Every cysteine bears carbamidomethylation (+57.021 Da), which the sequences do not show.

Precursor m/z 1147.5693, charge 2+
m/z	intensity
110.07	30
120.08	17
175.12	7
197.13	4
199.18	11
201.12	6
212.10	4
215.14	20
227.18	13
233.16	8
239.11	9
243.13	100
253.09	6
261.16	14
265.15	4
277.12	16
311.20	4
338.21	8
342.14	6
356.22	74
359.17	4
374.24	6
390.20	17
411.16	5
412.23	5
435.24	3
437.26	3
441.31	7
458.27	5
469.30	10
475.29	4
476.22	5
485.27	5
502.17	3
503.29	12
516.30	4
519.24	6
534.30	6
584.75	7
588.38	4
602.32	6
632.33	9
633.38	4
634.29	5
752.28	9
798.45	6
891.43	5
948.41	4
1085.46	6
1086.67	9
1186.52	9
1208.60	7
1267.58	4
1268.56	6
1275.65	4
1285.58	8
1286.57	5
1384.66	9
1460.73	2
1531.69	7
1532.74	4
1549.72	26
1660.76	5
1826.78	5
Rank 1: LELLFEPEDGHSEPVHTVVF
Match confidence: highly likely
Molecular formula: C106H156N24O33 | Calculated monoisotopic mass: 2293.1267 Da | Precursor mass error: -1.1 ppm | Intensity explained: 70% | Bonds covered: 8 of 19 | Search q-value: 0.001 | From protein: NACHT, LRR and PYD domains-containing protein 3 (Nlrp3, Q8R4B8) | Cleavage: one end was not made by the enzyme | Stretches of unproven order: L1-E2, F5-E6, P7-D9, G10-E13, P14-V15, H16-V18, V19-F20
Peak labels:
  110.07 immonium H
  120.08 immonium F
  197.13 internal PV
  199.18 internal LL-CO
  201.12 internal TV
  215.14 a2
  227.18 internal LL
  233.16 internal LF-CO
  239.11 internal HT
  243.13 b2
  261.16 internal LF
  265.15 y2
  277.12 internal FE
  338.21 b3-H2O
  356.22 b3
  374.24 internal LLF
  390.20 internal LFE
  411.16 internal GHSE
  435.24 internal PVHT
  441.31 a4
  469.30 b4
  503.29 internal ELLF
  534.30 internal PVHTV
  602.32 y5
  633.38 internal PVHTVV
  798.45 y7
  1208.60 y11
  1549.72 y14
  1660.76 y15-H2O

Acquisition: Taxon: Mus musculus. The digesting enzyme was trypsin. Tandem mass spectra were obtained on Q Exactive HF by means of HCD fragmentation.